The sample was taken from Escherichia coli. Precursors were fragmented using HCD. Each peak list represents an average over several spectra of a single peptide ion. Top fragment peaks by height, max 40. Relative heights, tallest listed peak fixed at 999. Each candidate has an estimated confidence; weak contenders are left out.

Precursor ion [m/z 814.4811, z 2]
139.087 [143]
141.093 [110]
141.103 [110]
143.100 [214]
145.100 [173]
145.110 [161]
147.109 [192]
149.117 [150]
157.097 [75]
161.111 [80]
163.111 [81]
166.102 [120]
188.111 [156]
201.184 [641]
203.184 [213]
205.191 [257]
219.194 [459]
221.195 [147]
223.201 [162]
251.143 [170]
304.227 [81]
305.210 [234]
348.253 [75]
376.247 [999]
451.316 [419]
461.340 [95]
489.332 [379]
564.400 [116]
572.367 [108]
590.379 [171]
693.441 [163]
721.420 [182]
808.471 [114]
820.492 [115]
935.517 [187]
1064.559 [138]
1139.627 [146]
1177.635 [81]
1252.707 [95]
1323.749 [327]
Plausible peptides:
#1 [iTRAQ8plex]-AITMVDELK[iTRAQ8plex] [very strong, 99%]
Mods: an iTRAQ 8-plex tag on the N-terminus and an iTRAQ 8-plex tag on K9 | Organism: Escherichia coli | Order taken from the database: none
Ion assignments: 376.247: b1, 451.316: y1, 489.332: b2, 305.210: tag ion, 935.517: b6, 721.420: b4, 590.379: b3, 693.441: y3, 1139.627: y7, 1064.559: b7, 564.400: y2, 820.492: b5, 808.471: y4, 572.367: b3-H2O, 1252.707: y8, 461.340: a2, 1177.635: b8, 348.253: a1